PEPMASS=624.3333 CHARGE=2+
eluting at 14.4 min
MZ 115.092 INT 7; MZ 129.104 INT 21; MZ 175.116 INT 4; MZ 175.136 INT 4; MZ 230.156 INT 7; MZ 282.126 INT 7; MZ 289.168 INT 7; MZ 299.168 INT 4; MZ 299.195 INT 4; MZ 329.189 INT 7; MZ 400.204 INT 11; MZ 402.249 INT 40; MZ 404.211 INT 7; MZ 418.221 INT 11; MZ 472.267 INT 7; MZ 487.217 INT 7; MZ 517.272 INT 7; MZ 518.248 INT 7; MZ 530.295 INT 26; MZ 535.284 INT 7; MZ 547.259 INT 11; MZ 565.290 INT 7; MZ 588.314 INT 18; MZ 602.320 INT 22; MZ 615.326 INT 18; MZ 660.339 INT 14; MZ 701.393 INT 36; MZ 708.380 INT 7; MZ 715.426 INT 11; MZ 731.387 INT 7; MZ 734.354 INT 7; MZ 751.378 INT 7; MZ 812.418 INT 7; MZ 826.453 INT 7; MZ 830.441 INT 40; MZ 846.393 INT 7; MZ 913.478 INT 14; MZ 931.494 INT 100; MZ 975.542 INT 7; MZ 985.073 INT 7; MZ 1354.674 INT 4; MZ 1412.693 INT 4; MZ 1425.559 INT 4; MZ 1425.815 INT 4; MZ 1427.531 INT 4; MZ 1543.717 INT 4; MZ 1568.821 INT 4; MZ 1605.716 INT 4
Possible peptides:
  STKTEIADLNR: almost certain
Modified residues: none
Elemental formula: C51H90N16O20
Calculated mass: 1246.6517 Da
Precursor error: +0.3 ppm
Explained intensity: 55%
Bonds covered: 8 of 10
Ion assignments:
MZ 115.092 INT 7 unknown; MZ 129.104 INT 21 unknown; MZ 175.116 INT 4 y1; MZ 175.136 INT 4 unknown; MZ 230.156 INT 7 unknown; MZ 282.126 INT 7 unknown; MZ 289.168 INT 7 unknown; MZ 299.168 INT 4 b3-H2O; MZ 299.195 INT 4 unknown; MZ 329.189 INT 7 unknown; MZ 400.204 INT 11 unknown; MZ 402.249 INT 40 y3; MZ 404.211 INT 7 unknown; MZ 418.221 INT 11 unknown; MZ 472.267 INT 7 unknown; MZ 487.217 INT 7 unknown; MZ 517.272 INT 7 y4; MZ 518.248 INT 7 unknown; MZ 530.295 INT 26 y9++; MZ 535.284 INT 7 unknown; MZ 547.259 INT 11 unknown; MZ 565.290 INT 7 unknown; MZ 588.314 INT 18 y5; MZ 602.320 INT 22 unknown; MZ 615.326 INT 18 precursor-H2O++; MZ 660.339 INT 14 unknown; MZ 701.393 INT 36 y6; MZ 708.380 INT 7 unknown; MZ 715.426 INT 11 unknown; MZ 731.387 INT 7 b7; MZ 734.354 INT 7 unknown; MZ 751.378 INT 7 unknown; MZ 812.418 INT 7 y7-H2O; MZ 826.453 INT 7 unknown; MZ 830.441 INT 40 y7; MZ 846.393 INT 7 unknown; MZ 913.478 INT 14 y8-H2O; MZ 931.494 INT 100 y8; MZ 975.542 INT 7 unknown; MZ 985.073 INT 7 unknown; MZ 1354.674 INT 4 unknown; MZ 1412.693 INT 4 unknown; MZ 1425.559 INT 4 unknown; MZ 1425.815 INT 4 unknown; MZ 1427.531 INT 4 unknown; MZ 1543.717 INT 4 unknown; MZ 1568.821 INT 4 unknown; MZ 1605.716 INT 4 unknown

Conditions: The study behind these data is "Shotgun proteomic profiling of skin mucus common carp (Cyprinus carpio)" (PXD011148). The sample material stems from Cyprinus carpio. Sample conditions: material: skin mucus; treatment: Ichthyophthirius multifiliis exposure by cohabitation; time: 9 days post-exposure; group: exposed 9 days. Proteolysis was carried out with trypsin. The peptides were measured on TripleTOF 5600.